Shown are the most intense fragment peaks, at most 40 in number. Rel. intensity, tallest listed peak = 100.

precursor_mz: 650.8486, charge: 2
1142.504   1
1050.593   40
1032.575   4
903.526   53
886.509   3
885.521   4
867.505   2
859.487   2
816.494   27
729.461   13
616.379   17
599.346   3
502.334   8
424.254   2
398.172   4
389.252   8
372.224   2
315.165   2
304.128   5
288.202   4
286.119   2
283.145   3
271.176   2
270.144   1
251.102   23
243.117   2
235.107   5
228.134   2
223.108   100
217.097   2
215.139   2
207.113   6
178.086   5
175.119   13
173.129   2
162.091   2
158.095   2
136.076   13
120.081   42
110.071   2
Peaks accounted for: 175.119 is y1 +R, 288.202 is y2 +I, 389.252 is y3 +T, 502.334 is y4 +L, 616.379 is y5 +N, 729.461 is y6 +L, 816.494 is y7 +S, 903.526 is y8 +S, 1050.593 is y9 +F, 251.102 is b2 +SY, 398.172 is b3 +F, 158.095 is y1-NH3, 271.176 is y2-NH3, 372.224 is y3-NH3, 599.346 is y5-NH3, 885.521 is y8-H2O, 1032.575 is y9-H2O, 223.108 is a2, 207.113 is internal-FS-CO, 215.139 is internal-LT, 217.097 is internal-FS-H2O, 228.134 is internal-LN, 235.107 is internal-FS, 315.165 is internal-SLN, 120.081 is immonium F, 136.076 is immonium Y
Peptide call: SYFSSLNLTIR
Certainty: 0.99
Modified residues: none; Theoretical neutral mass: 1299.6823 Da; Precursor mass error: +0.3 ppm; Matched intensity: 92%; Cleavages seen: 9 of 10; Order taken from the database: S1-Y2

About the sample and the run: Sample details: run type: standard. The technique used to fragment the peptides was HCD. Material: synthetic peptides.